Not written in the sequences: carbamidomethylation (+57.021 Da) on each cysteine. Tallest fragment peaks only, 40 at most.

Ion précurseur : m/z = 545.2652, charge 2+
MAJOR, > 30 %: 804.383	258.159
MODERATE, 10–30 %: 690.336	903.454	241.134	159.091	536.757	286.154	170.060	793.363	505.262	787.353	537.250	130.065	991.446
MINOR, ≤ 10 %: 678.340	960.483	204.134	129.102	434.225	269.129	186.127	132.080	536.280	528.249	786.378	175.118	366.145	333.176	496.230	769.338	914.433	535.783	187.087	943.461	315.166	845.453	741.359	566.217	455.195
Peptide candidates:
  WVNGQATEGK 90%
PTMs: none
Theoretical neutral mass: 1088.5251 Da
Matched intensity: 67%
Bond coverage: 7 of 9
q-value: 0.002
Precursor neutral mass: 1088.516 Da
Interpreted peaks: y1-H2O at 129.102 | imm W at 159.091 | y2 at 204.134 | a2 at 258.159 | b2 at 286.154 | y3-H2O at 315.166 | y3 at 333.176 | y4 at 434.225 | y5 at 505.262 | prec-NH3++ at 536.757 | y7 at 690.336 | y8-H2O at 786.378 | y8-NH3 at 787.353 | y8 at 804.383 | y9 at 903.454

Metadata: Protease for the digest: trypsin. Setup: LTQ Orbitrap Elite, HCD.